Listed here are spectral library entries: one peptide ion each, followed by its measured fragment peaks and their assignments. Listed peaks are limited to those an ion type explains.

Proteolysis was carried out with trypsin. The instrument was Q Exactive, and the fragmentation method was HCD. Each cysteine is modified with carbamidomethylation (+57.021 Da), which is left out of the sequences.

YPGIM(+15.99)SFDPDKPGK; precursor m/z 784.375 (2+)
120.08 16 imm(F)
129.10 60 y1-18
130.09 13 y1-17
136.08 40 imm(Y)
147.11 32 y1
155.08 27 internal-PG
186.12 10 y2-18
204.13 25 y2
213.09 16 internal-DP
233.13 17 a2
244.13 8 internal-DK
261.12 16 b2
268.17 15 internal-PGI
283.18 10 y3-18
301.19 100 y3
318.15 33 b3
341.18 42 internal-PDK
403.23 23 a4
415.20 15 internal-PGIM(+15.99)
429.28 21 y4
431.23 9 b4
456.21 8 internal-DPDK
623.35 10 y6-18
641.36 47 y6
863.39 10 b8-64
927.39 11 b8
990.48 10 y9
1073.52 11 y10-64
Estimated probability: 0.99

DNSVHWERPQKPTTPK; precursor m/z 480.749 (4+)
129.10 100 y1-18
130.09 45 y1-17
147.11 60 y1
159.09 14 imm(W)
202.08 10 a2
212.07 14 b2-18
213.05 11 b2-17
226.16 30 y2-18
230.08 15 b2
244.17 97 y2
272.16 11 y5^2
299.10 10 b3-18
345.21 10 y3
502.27 17 y12^3
502.61 18 y12^3 isotope
543.32 18 y5
591.34 11 y10^2
684.38 24 y11^2
Estimated probability: 0.99

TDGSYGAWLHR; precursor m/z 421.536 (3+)
129.07 6 internal-GA
136.08 100 imm(Y)
145.06 17 internal-GS
158.09 8 y1-17
159.09 61 imm(W)
173.06 21 internal-DG
175.12 79 y1
199.07 7 b2-18
217.08 7 b2
221.09 9 internal-YG
223.11 36 internal-SY-28
242.08 13 internal-DGS-18
251.10 6 internal-SY
251.15 9 internal-LH
260.09 14 internal-DGS
295.15 19 y2-17
297.66 9 y4-17^2
308.12 9 internal-GSY
312.18 42 y2
315.15 8 internal-GAW
408.24 6 y3-17
425.26 50 y3
611.34 43 y4
682.38 19 y5
739.40 80 y6
902.46 15 y7
Estimated probability: 0.99

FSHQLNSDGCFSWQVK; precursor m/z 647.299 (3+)
120.08 100 imm(F)
129.10 24 y1-18
130.09 15 y1-17
133.04 17 imm(C(cam))
147.11 22 y1
159.09 26 imm(W)
202.08 5 internal-NS
207.11 6 a2
218.06 6 internal-GC
225.10 8 internal-SH
228.13 5 internal-LN
246.12 9 internal-SW-28
246.18 14 y2
266.13 12 internal-HQ
274.12 14 internal-SW
315.14 15 internal-WQ
353.16 6 internal-SHQ
354.16 8 b3-18
356.23 11 y3-18
357.21 13 y3-17
372.17 13 b3
374.24 11 y3
402.18 14 internal-SWQ
500.23 19 b4
560.32 15 y4
613.31 13 b5
727.35 7 b6
794.42 16 y6
Estimated probability: 0.99

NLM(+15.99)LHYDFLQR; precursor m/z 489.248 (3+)
120.08 100 imm(F)
136.08 51 imm(Y)
175.12 29 y1
200.14 16 a2
251.15 8 internal-LH
286.15 6 y2-17
303.18 9 y2
416.26 7 y3
563.33 25 y4
678.36 18 y5
841.42 28 y6
978.48 7 y7
Estimated probability: 0.99

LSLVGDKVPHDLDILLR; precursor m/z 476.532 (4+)
173.13 100 a2
175.12 24 y1
201.12 59 b2
288.20 14 y2
400.22 31 internal-VGDK
401.29 12 y3
497.79 15 y8^2
514.37 25 y4
546.31 14 y9^2
578.26 12 internal-PHDLD
629.40 14 y5
742.48 22 y6
857.51 27 y7
1091.62 75 y9
Estimated probability: 0.99